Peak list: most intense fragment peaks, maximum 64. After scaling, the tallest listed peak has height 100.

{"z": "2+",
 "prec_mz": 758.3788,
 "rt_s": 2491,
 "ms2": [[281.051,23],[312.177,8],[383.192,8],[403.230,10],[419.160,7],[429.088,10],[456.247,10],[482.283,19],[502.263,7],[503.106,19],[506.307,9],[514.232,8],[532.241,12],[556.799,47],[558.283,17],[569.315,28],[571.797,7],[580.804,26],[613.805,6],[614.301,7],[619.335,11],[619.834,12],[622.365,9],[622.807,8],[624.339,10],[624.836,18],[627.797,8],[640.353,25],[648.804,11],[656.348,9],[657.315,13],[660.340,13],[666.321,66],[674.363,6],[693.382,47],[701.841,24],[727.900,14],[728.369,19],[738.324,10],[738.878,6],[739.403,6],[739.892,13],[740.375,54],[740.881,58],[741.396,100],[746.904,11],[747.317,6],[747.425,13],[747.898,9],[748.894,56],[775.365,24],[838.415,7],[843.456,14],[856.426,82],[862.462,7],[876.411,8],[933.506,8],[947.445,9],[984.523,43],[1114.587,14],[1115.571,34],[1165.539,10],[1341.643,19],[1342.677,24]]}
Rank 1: IASEMKDTASGLHR (0.99)
PTMs: none
Formula: C62H106N20O22S
Intensity explained: 47%
Precursor neutral mass: 1514.743 Da
Residues the ladder does not order: G11-L12
What each peak is: y7 at 741.396, y8 at 856.426, y12^2+ at 666.321, y9 at 984.523, y10 at 1115.571, y5 at 569.315, y6 at 640.353, b7 at 775.365, y13^2+ at 701.841, y4 at 482.283, b13 at 1341.643, y10^2+ at 558.283, b6 at 660.340, y12-H2O^2+ at 657.315, b5 at 532.241, b9 at 947.445, y2 at 312.177, b5-H2O at 514.232, y11^2+ at 622.807, b4-H2O at 383.192, b8 at 876.411, y8-H2O at 838.415, internal-ASEM at 419.160, y11-H2O^2+ iso1 at 614.301, y11-H2O^2+ at 613.805

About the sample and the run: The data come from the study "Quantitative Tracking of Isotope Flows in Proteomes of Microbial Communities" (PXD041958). Conditions of this sample: organism: acid mine drainage microbial community; material: biofilm; time: time point 0; setting: laboratory bioreactor, 40 °C, aerobic. Enzymatic digestion was performed using trypsin. The mass spectrometer used was LTQ Orbitrap Velos, with CID as the fragmentation method.